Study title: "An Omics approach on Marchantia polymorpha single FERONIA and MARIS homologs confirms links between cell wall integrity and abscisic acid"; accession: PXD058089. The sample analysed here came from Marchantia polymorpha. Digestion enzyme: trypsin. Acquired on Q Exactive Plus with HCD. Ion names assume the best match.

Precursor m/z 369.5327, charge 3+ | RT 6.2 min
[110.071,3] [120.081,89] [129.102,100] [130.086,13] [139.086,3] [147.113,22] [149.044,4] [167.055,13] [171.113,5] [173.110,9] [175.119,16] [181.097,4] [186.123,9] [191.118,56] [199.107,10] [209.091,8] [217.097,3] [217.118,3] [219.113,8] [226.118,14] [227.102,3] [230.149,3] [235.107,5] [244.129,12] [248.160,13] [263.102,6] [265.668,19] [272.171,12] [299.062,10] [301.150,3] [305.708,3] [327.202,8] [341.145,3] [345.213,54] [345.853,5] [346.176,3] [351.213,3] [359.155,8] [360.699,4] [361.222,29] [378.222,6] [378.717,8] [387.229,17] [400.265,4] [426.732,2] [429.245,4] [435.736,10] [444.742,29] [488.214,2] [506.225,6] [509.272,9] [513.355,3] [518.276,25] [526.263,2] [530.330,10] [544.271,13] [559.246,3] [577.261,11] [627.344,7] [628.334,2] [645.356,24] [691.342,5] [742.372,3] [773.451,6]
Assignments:
120.081	F immonium
129.102	y1-H2O
130.086	y1-NH3
147.113	y1
171.113	int. PT-CO
173.110	y3^2
181.097	int. PT-H2O
186.123	int. GK
191.118	a2
199.107	int. PT
219.113	b2
230.149	y2-H2O
235.107	int. FD-CO
244.129	int. DK
248.160	y2
263.102	int. FD
265.668	y5^2
301.150	int. KDG
327.202	y3-H2O
345.213	y3
345.853	y9^3
359.155	int. DKD
378.222	y7-H2O^2
378.717	y7-NH3^2
387.229	y7^2
429.245	int. KDGK
435.736	y8-H2O^2
444.742	y8^2
506.225	int. FDKD
509.272	y9-H2O^2
518.276	y9^2
530.330	y5
559.246	b5-H2O
577.261	b5
627.344	y6-H2O
628.334	y6-NH3
645.356	y6
773.451	y7
Leading candidate: AFDKDGKPTK (firm, 99%)
Modified residues: none; Formula: C49H79N13O16; Precursor error: -0.5 ppm; Backbone bonds with an ion: 8 of 9; Organism: Marchantia polymorpha; Precursor neutral mass: 1105.576 Da; Stretches of unproven order: G6-K7